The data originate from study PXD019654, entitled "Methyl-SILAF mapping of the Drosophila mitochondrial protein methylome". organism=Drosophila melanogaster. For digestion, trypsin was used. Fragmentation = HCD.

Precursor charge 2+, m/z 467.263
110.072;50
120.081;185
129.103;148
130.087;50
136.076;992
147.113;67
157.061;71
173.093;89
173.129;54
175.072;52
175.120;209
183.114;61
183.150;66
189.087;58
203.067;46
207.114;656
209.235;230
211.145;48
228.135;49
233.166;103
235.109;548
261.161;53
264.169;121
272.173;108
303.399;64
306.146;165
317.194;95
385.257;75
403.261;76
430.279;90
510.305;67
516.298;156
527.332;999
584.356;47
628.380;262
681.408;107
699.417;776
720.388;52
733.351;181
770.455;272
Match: YAATPLAAR (99%)
Modifications: none
Formula: C42H68N12O12
Calculated monoisotopic mass: 932.5080 Da
Cleavages seen: 7 of 8
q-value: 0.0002
Residues the ladder does not order: none
Annotated peaks:
527.332 → y5
136.076 → immonium Y
699.417 → y7
207.114 → a2
235.109 → b2
770.455 → y8
628.380 → y6
175.120 → y1
306.146 → b3
264.169 → y5²⁺
681.408 → y7-H2O
317.194 → y3
430.279 → y4
173.093 → AT internal
510.305 → y5-NH3
183.150 → PL-CO internal
211.145 → PL internal